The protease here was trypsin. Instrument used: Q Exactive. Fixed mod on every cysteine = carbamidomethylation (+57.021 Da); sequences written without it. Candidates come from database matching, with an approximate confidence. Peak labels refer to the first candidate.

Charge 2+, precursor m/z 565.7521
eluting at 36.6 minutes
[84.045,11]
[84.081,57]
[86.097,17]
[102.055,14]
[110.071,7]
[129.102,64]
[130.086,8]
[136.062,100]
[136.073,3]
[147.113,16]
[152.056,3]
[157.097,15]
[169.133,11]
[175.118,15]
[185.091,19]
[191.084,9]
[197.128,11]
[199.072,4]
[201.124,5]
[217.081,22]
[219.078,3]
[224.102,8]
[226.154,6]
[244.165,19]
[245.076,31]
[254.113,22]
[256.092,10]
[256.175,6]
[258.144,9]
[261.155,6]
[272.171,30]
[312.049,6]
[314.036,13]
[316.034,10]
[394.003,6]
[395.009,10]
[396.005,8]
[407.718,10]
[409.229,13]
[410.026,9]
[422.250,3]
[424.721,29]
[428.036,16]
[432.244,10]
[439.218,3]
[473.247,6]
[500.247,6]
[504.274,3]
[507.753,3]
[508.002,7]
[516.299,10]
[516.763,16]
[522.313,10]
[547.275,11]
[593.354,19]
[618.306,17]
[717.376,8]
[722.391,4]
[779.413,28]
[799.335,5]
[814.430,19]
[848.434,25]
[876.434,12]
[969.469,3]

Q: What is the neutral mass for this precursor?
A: 1129.490 Da [(m/z − 1.00728) × 2].

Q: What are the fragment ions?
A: 84.05 [E-H2O immonium]; 86.10 [L/I immonium]; 102.06 [E immonium]; 110.07 [H immonium]; 157.10 [a2]; 175.12 [y1]; 185.09 [b2]; 254.11 [b3-H3PO4]; 272.17 [y2]; 409.23 [y3]; 424.72 [y8-H3PO4^2]; 473.25 [y9-H3PO4^2]; 516.76 [parent-H3PO4^2]; 522.31 [y4]; 593.35 [y5]; 722.39 [y6]; 779.41 [y7]; 848.43 [y8-H3PO4]

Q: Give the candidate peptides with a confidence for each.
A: SPS(+79.97)GEALHPR
Estimated confidence: 99%